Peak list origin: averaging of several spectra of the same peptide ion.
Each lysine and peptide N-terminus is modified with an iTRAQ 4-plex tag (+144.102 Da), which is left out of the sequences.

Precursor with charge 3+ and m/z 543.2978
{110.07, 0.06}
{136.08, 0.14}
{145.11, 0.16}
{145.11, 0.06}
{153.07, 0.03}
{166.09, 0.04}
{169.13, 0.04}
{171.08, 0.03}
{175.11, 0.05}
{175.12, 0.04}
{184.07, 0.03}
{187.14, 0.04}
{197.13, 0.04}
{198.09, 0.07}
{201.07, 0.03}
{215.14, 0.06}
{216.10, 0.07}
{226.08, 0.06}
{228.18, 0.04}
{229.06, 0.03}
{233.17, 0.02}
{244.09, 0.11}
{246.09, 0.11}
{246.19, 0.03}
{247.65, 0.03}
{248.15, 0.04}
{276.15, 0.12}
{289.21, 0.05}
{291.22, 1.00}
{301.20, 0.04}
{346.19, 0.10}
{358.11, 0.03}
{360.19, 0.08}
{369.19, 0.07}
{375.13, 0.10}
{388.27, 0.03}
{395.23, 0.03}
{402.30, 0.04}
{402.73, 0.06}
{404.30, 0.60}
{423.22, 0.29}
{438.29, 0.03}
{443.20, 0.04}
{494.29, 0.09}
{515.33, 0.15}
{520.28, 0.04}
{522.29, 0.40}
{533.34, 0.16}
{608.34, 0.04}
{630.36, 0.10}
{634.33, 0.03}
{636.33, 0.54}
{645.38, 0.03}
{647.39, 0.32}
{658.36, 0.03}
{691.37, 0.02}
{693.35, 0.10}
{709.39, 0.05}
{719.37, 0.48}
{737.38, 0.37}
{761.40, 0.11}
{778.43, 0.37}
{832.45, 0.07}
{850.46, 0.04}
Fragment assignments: [(291.22, "y1 +K"), (404.30, "y2 +I"), (533.34, "y3 +E"), (647.39, "y4 +N"), (778.43, "y5 +M"), (276.15, "b1 +M"), (423.22, "b2 +F"), (522.29, "b3 +V"), (636.33, "b4 +N"), (737.38, "b5 +T"), (850.46, "b6 +I"), (515.33, "y3-H2O"), (630.36, "y4-NH3"), (761.40, "y5-NH3"), (719.37, "b5-H2O"), (832.45, "b6-H2O"), (248.15, "a1"), (395.23, "a2"), (494.29, "a3"), (608.34, "a4"), (709.39, "a5"), (187.14, "internal TI-CO"), (197.13, "internal TI-H2O"), (198.09, "internal NT-H2O"), (215.14, "internal TI"), (216.10, "internal NT"), (226.08, "internal NE-H2O"), (244.09, "internal NE"), (246.09, "internal MN"), (375.13, "internal MNE"), (145.11, "cleaved tag")]
Top hit: MFVNTIMNEIK 0.99
Intensity explained: 80%
Backbone bonds with an ion: 10 of 10
Stretches of unproven order: none

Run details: Sample source (organism): Plasmodium falciparum. Frag. method: HCD.